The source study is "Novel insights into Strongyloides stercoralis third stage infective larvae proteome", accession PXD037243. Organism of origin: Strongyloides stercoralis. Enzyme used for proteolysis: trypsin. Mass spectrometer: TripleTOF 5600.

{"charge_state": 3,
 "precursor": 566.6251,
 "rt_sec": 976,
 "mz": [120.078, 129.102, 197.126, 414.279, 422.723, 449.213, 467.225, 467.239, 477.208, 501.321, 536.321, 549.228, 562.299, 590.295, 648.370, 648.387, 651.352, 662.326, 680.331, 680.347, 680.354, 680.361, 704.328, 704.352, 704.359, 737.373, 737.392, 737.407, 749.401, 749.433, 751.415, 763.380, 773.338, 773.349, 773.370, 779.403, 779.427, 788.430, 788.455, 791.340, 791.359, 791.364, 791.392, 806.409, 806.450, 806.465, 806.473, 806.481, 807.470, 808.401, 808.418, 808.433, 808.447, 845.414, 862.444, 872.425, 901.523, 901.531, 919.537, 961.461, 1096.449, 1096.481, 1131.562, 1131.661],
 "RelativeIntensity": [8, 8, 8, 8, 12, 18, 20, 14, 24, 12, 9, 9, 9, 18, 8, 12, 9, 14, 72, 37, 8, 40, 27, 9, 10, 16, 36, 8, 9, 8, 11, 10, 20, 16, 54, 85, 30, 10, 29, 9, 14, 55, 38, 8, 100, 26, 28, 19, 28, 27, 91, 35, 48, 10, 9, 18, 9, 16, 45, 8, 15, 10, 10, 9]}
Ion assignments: 737.39 y6; 808.42 y7 +A; 737.37 y13^2; 477.21 b4; 590.30 b5 +L; 704.33 b6 +N; 791.36 b7 +S; 961.46 b9 +VA; 129.10 y1-H2O; 791.39 y7-NH3; 773.35 b7-H2O; 872.43 b8-H2O; 197.13 a2; 449.21 a4; 562.30 a5; 120.08 imm(F)
Candidates:
1) (-17.03)-QLDHLNSVASNFEIK (prob. 0.98)
Monoisotopic mass: 1696.8420 Da | Matched intensity: 28% | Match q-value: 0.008 | Protein's organism: Strongyloides stercoralis | Observed mass: 1696.853 Da